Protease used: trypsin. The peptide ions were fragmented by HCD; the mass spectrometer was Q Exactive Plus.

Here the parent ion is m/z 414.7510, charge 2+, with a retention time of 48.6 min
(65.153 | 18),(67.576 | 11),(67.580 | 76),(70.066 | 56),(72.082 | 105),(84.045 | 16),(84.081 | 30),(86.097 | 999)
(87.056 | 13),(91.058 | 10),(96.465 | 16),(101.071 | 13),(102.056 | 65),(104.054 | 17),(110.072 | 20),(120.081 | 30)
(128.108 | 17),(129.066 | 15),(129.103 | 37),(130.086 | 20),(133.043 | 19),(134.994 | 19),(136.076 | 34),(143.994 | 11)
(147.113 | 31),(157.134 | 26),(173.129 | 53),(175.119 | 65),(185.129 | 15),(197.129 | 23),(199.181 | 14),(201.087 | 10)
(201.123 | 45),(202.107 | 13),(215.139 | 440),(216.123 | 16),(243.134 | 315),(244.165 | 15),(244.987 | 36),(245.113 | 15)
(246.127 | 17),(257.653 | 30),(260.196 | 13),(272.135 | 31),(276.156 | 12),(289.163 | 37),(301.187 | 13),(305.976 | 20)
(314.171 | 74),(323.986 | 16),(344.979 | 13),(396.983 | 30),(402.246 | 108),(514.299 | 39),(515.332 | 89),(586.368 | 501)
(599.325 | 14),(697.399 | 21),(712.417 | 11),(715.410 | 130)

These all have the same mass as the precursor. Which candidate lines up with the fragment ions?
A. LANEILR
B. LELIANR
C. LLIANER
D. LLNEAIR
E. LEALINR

Which one? E, LEALINR. Matched b and y ions stand at 3 for A, 5 for B, 2 for C, 2 for D and 8 for E.

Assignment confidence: firm
Assigned peaks:
84.045 → Imm-E-H2O
86.097 → Imm-L/I
87.056 → Imm-N
102.056 → Imm-E
157.134 → internal AL-CO
175.119 → y1
185.129 → internal AL
201.087 → internal EA
215.139 → a2
243.134 → b2
272.135 → y2-NH3
289.163 → y2
314.171 → b3
402.246 → y3
515.332 → y4
586.368 → y5
697.399 → y6-H2O
715.410 → y6